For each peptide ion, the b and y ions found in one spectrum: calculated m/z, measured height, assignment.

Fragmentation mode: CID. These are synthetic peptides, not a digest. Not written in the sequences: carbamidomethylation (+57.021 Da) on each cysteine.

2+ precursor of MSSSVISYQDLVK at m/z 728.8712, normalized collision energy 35
- 246.181=2 <y2>
- 359.265=2 <y3>
- 474.292=26 <y4>
- 492.212=14 <b5>
- 602.351=12 <y5>
- 605.296=11 <b6>
- 619.835=1 <y11++>
- 663.351=2 <y12++>
- 692.328=4 <b7>
- 765.414=23 <y6>
- 852.446=72 <y7>
- 855.392=2 <b8>
- 965.530=100 <y8>
- 983.450=3 <b9>
- 1064.599=8 <y9>
- 1098.477=2 <b10>
- 1151.631=5 <y10>
- 1211.561=2 <b11>
- 1238.663=6 <y11>
- 1310.630=7 <b12>
- 1325.695=2 <y12>

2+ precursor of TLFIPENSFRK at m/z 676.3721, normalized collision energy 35
- 215.139=8 <b2>
- 362.207=33 <b3>
- 439.230=18 <y7++>
- 475.292=6 <b4>
- 495.772=8 <y8++>
- 537.314=1 <y4>
- 569.306=21 <y9++>
- 625.848=3 <y10++>
- 651.357=3 <y5>
- 780.400=2 <y6>
- 877.453=100 <y7>
- 990.537=8 <y8>
- 1137.605=7 <y9>
- 1205.631=1 <b10>

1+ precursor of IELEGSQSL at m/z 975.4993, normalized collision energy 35
- 347.193=3 <y3>
- 356.218=4 <b3>
- 485.261=12 <b4>
- 491.246=12 <y5>
- 542.282=12 <b5>
- 620.289=27 <y6>
- 629.314=22 <b6>
- 733.373=85 <y7>
- 757.373=100 <b7>
- 844.405=85 <b8>
- 862.415=6 <y8>

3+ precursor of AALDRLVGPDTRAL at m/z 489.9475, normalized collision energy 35
- 143.081=3 <b2>
- 256.166=5 <b3>
- 320.692=4 <b6++>
- 336.687=39 <y6++>
- 359.240=5 <y3>
- 365.198=57 <y7++>
- 370.227=23 <b7++>
- 371.193=3 <b4>
- 398.737=9 <b8++>
- 414.732=8 <y8++>
- 447.264=2 <b9++>
- 460.288=8 <y4>
- 471.274=13 <y9++>
- 504.777=1 <b10++>
- 527.294=3 <b5>
- 549.325=6 <y10++>
- 555.301=2 <b11++>
- 575.315=7 <y5>
- 606.838=28 <y11++>
- 633.352=3 <b12++>
- 640.378=10 <b6>
- 663.380=100 <y12++>
- 668.870=11 <b13++>
- 672.367=12 <y6>
- 698.899=7 <y13++>
- 729.389=35 <y7>
- 739.446=36 <b7>
- 796.468=14 <b8>
- 828.457=1 <y8>

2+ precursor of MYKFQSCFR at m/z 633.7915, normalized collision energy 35
- 295.111=6 <b2>
- 322.187=5 <y2>
- 422.692=1 <y6++>
- 423.206=7 <b3>
- 482.218=8 <y3>
- 486.740=94 <y7++>
- 546.736=4 <b8++>
- 568.271=22 <y8++>
- 569.250=44 <y4>
- 570.274=41 <b4>
- 697.309=43 <y5>
- 698.333=21 <b5>
- 785.365=4 <b6>
- 844.377=100 <y6>
- 972.472=22 <y7>
- 1092.464=4 <b8>
- 1135.535=5 <y8>

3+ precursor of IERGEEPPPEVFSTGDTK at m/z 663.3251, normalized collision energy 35
- 243.134=3 <b2>
- 248.160=5 <y2>
- 357.674=2 <b6++>
- 363.187=3 <y3>
- 378.182=1 <y7++>
- 399.235=1 <b3>
- 406.201=36 <b7++>
- 420.209=9 <y4>
- 427.716=9 <y8++>
- 454.727=71 <b8++>
- 456.257=1 <b4>
- 492.238=2 <y9++>
- 503.254=11 <b9++>
- 521.257=12 <y5>
- 540.764=8 <y10++>
- 567.775=36 <b10++>
- 585.299=8 <b5>
- 589.290=43 <y11++>
- 608.289=39 <y6>
- 617.309=58 <b11++>
- 637.817=100 <y12++>
- 690.843=35 <b12++>
- 702.338=2 <y13++>
- 714.342=82 <b6>
- 734.359=13 <b13++>
- 755.357=57 <y7>
- 766.859=4 <y14++>
- 784.883=11 <b14++>
- 795.370=2 <y15++>
- 811.394=30 <b7>
- 813.394=4 <b15++>
- 854.425=21 <y8>
- 870.907=14 <b16++>
- 873.421=12 <y16++>
- 908.447=6 <b8>
- 921.431=3 <b17++>
- 983.468=11 <y9>
- 1080.521=40 <y10>
- 1134.543=11 <b10>
- 1177.573=9 <y11>
- 1233.611=3 <b11>